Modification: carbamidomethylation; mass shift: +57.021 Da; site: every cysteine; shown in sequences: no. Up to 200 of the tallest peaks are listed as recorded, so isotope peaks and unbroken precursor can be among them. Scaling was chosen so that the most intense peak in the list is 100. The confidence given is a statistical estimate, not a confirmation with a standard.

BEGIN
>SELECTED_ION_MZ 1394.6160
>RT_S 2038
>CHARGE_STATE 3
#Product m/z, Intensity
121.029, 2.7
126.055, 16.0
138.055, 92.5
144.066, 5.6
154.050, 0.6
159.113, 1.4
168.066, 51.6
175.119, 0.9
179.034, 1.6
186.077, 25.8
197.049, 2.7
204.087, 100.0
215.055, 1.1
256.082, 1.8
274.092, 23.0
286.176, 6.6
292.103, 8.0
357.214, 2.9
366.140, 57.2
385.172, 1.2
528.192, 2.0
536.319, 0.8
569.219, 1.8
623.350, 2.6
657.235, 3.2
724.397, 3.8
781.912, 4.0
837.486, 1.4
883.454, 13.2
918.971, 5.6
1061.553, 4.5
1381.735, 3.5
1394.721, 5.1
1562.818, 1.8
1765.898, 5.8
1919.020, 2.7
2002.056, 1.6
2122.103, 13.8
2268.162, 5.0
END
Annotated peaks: 138.06 oxonium HexNAc fragment, 144.07 oxonium HexNAc fragment, 159.11 a2+, 168.07 oxonium HexNAc-2H2O, 186.08 oxonium HexNAc-H2O, 204.09 oxonium HexNAc, 274.09 oxonium NeuAc-H2O, 286.18 b3+, 292.10 oxonium NeuAc, 357.21 b4+, 366.14 oxonium HexHexNAc, 385.17 internal-PATD, 528.19 oxonium Hex2HexNAc, 623.35 y5+, 657.24 oxonium HexHexNAcNeuAc, 724.40 y6+, 781.91 y15++, 837.49 y7+, 1061.55 Y1++, 1562.82 y15+, 1919.02 Y0+, 2122.10 Y1+, 2268.16 Y1+Fuc+
Match: SVVAPATDGGLN[Glycan:HexNAc5Hex5Fuc1NeuAc1]LTSTFLR - probable
Modified residues: an N-glycan of composition HexNAc5Hex5Fuc1NeuAc1 on N12; Calculated monoisotopic mass: 4180.8303 Da; Precursor error: -1.0 ppm; Share of listed intensity explained: 87%; Backbone bonds with an ion: 5 of 18; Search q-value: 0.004; From protein: Prostaglandin-H2 D-isomerase (PTGDS, P41222); Species: Homo sapiens; Measured neutral mass: 4180.826 Da

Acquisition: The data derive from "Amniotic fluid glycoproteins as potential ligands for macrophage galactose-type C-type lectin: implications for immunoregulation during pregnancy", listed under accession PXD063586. The material is from Homo sapiens. Sample details: material: amniotic fluid. Digested with trypsin. The experiment used Orbitrap Exploris 480 as its mass spectrometer.